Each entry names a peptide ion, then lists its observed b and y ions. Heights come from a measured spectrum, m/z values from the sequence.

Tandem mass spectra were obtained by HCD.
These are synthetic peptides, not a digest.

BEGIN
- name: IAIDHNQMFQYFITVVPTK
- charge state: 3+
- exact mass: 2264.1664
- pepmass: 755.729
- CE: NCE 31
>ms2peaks
mz:147.113 int:10 y1
mz:185.128 int:8 b2
mz:248.160 int:9 y2
mz:345.213 int:100 y3
mz:396.704 int:8 b7(2+)
mz:444.282 int:24 y4
mz:462.224 int:5 b8(2+)
mz:535.758 int:5 b9(2+)
mz:543.350 int:9 y5
mz:550.298 int:4 b5
mz:599.787 int:14 b10(2+)
mz:644.398 int:41 y6
mz:664.341 int:5 b6
mz:681.319 int:12 b11(2+)
mz:754.853 int:2 b12(2+)
mz:757.482 int:33 y7
mz:792.400 int:23 b7
mz:904.550 int:23 y8
mz:923.440 int:31 b8
mz:1067.614 int:16 y9
mz:1070.509 int:20 b9
mz:1195.672 int:5 y10
mz:1198.567 int:24 b10
mz:1342.741 int:2 y11
mz:1361.631 int:10 b11
mz:1508.699 int:3 b12
END

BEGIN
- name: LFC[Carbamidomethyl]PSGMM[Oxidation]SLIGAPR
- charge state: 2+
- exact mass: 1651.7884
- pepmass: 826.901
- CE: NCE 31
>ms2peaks
mz:175.119 int:13 y1
mz:261.160 int:40 b2
mz:272.172 int:28 y2
mz:343.209 int:6 y3
mz:400.230 int:46 y4
mz:421.190 int:32 b3
mz:513.314 int:18 y5
mz:616.810 int:63 y12(2+)
mz:626.398 int:4 y6
mz:696.825 int:50 y13(2+)
mz:713.430 int:12 y7
mz:860.466 int:17 y8
mz:991.506 int:7 y9
mz:1048.528 int:22 y10
mz:1135.560 int:18 y11
mz:1232.613 int:100 y12
mz:1310.594 int:9 b12
mz:1392.643 int:11 y13
END

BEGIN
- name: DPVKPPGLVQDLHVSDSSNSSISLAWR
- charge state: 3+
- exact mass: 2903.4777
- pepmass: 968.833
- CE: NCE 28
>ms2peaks
mz:175.119 int:13 y1
mz:213.087 int:24 b2
mz:312.155 int:36 b3
mz:361.198 int:2 y2
mz:432.235 int:7 y3
mz:440.250 int:9 b4
mz:537.303 int:7 b5
mz:573.811 int:2 b11(2+)
mz:632.352 int:7 y5
mz:698.883 int:4 b13(2+)
mz:791.933 int:2 b15(2+)
mz:823.400 int:9 y15(2+)
mz:832.468 int:7 y7
mz:936.479 int:4 b18(2+)
mz:937.456 int:22 y17(2+)
mz:1033.542 int:7 y9
mz:1051.019 int:2 y19(2+)
mz:1107.561 int:4 y20(2+)
mz:1120.575 int:4 y10
mz:1136.072 int:7 y21(2+)
mz:1137.074 int:9 b22(2+)
mz:1146.615 int:2 b11
mz:1184.598 int:13 y22(2+)
mz:1207.607 int:20 y11
mz:1233.125 int:100 y23(2+)
mz:1297.172 int:7 y24(2+)
mz:1322.634 int:7 y12
mz:1409.666 int:27 y13
mz:1508.734 int:11 y14
mz:1645.793 int:7 y15
mz:1758.877 int:4 y16
END

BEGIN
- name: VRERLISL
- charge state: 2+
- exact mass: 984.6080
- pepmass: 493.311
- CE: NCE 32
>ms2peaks
mz:132.102 int:34 y1
mz:219.134 int:100 y2
mz:256.177 int:8 b2
mz:271.164 int:27 b4(2+)
mz:327.706 int:16 b5(2+)
mz:384.248 int:32 b6(2+)
mz:385.219 int:13 b3
mz:427.764 int:38 b7(2+)
mz:443.777 int:16 y7(2+)
mz:601.403 int:14 y5
mz:730.446 int:51 y6
END

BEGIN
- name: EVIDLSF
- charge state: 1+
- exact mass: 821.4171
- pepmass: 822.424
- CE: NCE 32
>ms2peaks
mz:166.086 int:4 y1
mz:229.118 int:100 b2
mz:253.118 int:23 y2
mz:342.202 int:22 b3
mz:366.202 int:3 y3
mz:457.229 int:55 b4
mz:481.229 int:2 y4
mz:570.313 int:6 b5
mz:594.313 int:2 y5
mz:657.345 int:3 b6
END

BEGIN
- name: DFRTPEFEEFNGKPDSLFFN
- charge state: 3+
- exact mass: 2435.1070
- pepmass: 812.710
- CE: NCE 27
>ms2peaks
mz:133.061 int:83 y1
mz:263.103 int:50 b2
mz:280.129 int:100 y2
mz:419.204 int:15 b3
mz:427.198 int:12 y3
mz:511.733 int:13 b8(2+)
mz:520.251 int:33 b4
mz:576.254 int:20 b9(2+)
mz:649.788 int:13 b10(2+)
mz:746.347 int:44 b6
mz:839.393 int:14 y7
mz:847.894 int:7 b14(2+)
mz:893.415 int:36 b7
mz:905.408 int:11 b15(2+)
mz:948.924 int:29 b16(2+)
mz:1005.466 int:77 b17(2+)
mz:1022.458 int:47 b8
mz:1024.510 int:12 y9
mz:1079.000 int:74 b18(2+)
mz:1151.500 int:40 b9
mz:1152.534 int:33 b19(2+)
mz:1298.569 int:19 b10
mz:1412.612 int:9 b11
mz:1469.633 int:7 b12
END

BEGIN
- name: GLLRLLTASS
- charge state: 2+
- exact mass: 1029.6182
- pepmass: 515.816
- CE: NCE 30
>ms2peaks
mz:106.050 int:38 y1
mz:171.113 int:9 b2
mz:193.082 int:100 y2
mz:264.119 int:5 y3
mz:365.167 int:6 y4
mz:419.779 int:8 b8(2+)
mz:440.298 int:16 b4
mz:553.382 int:10 b5
mz:666.466 int:55 b6
mz:767.514 int:47 b7
mz:838.551 int:98 b8
mz:860.520 int:11 y8
mz:925.583 int:29 b9
END

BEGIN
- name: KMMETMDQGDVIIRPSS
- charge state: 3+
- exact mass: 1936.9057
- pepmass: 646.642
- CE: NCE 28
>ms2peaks
mz:106.050 int:7 y1
mz:193.082 int:2 y2
mz:290.135 int:12 y3
mz:336.706 int:10 y6(2+)
mz:391.183 int:8 b3
mz:446.236 int:29 y4
mz:498.203 int:3 b8(2+)
mz:520.226 int:11 b4
mz:526.714 int:4 b9(2+)
mz:559.320 int:100 y5
mz:584.228 int:10 b10(2+)
mz:593.807 int:8 y11(2+)
mz:621.273 int:8 b5
mz:672.404 int:99 y6
mz:752.314 int:17 b6
mz:771.472 int:24 y7
mz:824.896 int:10 b14(2+)
mz:867.341 int:19 b7
mz:886.499 int:12 y8
mz:943.521 int:17 y9
mz:995.399 int:6 b8
mz:1052.421 int:5 b9
mz:1167.448 int:28 b10
mz:1266.516 int:15 b11
END